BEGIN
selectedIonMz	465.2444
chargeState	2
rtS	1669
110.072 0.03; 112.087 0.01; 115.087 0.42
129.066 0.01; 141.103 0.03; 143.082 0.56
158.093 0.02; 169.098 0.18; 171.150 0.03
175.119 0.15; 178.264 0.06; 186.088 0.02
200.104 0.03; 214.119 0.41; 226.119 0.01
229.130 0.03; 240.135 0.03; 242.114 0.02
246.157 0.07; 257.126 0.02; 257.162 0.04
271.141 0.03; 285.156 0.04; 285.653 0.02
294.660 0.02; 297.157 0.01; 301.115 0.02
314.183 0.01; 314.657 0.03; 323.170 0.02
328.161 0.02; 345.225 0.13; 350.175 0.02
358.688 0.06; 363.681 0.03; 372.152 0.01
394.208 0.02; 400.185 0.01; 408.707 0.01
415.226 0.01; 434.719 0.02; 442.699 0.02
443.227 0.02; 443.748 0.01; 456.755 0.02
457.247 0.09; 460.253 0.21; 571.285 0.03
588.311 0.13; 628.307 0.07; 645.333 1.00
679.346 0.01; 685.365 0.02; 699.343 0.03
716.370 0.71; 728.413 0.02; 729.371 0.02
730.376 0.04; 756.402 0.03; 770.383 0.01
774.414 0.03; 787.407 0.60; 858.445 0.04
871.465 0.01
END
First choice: AAAAGQDVAR
Probability: 99%
Close rivals: -
Mods: none
Elemental formula: C37H64N14O14
Mass error: +1.7 ppm
Cleavages seen: 9 of 9
From protein: Precorrin-4 C11-methyltransferase protein (cobM, Q2JZY2)
Order not shown by the fragments: none
Interpreted peaks: 112.087 immonium R-NH3; 115.087 a2; 129.066 internal-AG; 143.082 b2; 158.093 y1-NH3; 175.119 y1; 186.088 internal-GQ; 200.104 internal-AAG; 214.119 b3; 229.130 y2-NH3; 246.157 y2; 257.126 internal-AGQ; 257.162 a4; 271.141 internal-AAAG; 285.156 b4; 285.653 y5-H2O 2+; 294.660 y5 2+; 301.115 internal-GQD; 314.657 y6-NH3 2+; 323.170 y6 2+; 328.161 internal-AAGQ; 345.225 y3; 350.175 y7-NH3 2+; 358.688 y7 2+; 372.152 internal-AGQD; 394.208 y8 2+; 400.185 internal-GQDV; 443.227 y4-NH3; 460.253 y4; 571.285 y5-NH3; 588.311 y5; 628.307 y6-NH3; 645.333 y6; 699.343 y7-NH3; 716.370 y7; 770.383 y8-NH3; 787.407 y8; 858.445 y9

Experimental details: The biological source of the sample is Rhizobium etli CFN 42. The proteins were cleaved with trypsin. Tandem mass spectra were obtained on LTQ by means of HCD fragmentation.